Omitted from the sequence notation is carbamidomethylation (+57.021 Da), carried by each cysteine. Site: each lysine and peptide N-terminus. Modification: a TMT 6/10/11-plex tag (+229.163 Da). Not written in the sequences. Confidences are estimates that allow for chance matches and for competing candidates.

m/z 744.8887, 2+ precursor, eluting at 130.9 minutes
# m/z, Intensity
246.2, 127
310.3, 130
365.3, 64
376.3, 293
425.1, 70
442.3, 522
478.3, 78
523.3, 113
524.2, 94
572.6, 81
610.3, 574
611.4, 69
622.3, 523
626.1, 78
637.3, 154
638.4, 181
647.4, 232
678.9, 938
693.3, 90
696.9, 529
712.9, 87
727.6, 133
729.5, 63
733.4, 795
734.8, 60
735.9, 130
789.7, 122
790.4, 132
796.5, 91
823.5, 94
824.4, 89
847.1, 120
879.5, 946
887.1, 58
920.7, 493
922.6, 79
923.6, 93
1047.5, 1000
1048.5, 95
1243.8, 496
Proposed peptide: YGDQWPAPVLN (probable, 85%)
Elemental formula: C67[13C]4H102N15[15N]O19
Monoisotopic mass: 1487.7612 Da
Precursor error: +1.1 ppm
Matched intensity: 42%
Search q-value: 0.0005
Termini: one end was not made by the enzyme
Stretches of unproven order: Y1-Q4, P6-A7, P8-V9, L10-N11
Peak labels: y2 at 246.2, a1 at 365.3, y4 at 442.3, y6 at 610.3, y6 isotope at 611.4, b4 at 693.3, precursor-18^2 at 735.9, y7 at 796.5, b5 at 879.5, b7 at 1047.5, b7 isotope at 1048.5, b9 at 1243.8

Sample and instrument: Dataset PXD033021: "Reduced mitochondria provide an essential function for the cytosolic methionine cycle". Sample source (organism): Paratrimastix pyriformis. Sample conditions: material: cells; tmt channels: differential centrifugation subcellular fractions (LOPIT). Digestion protease: trypsin. Acquired on Orbitrap Fusion with CID. Expect fragment mass errors of up to 0.5 m/z.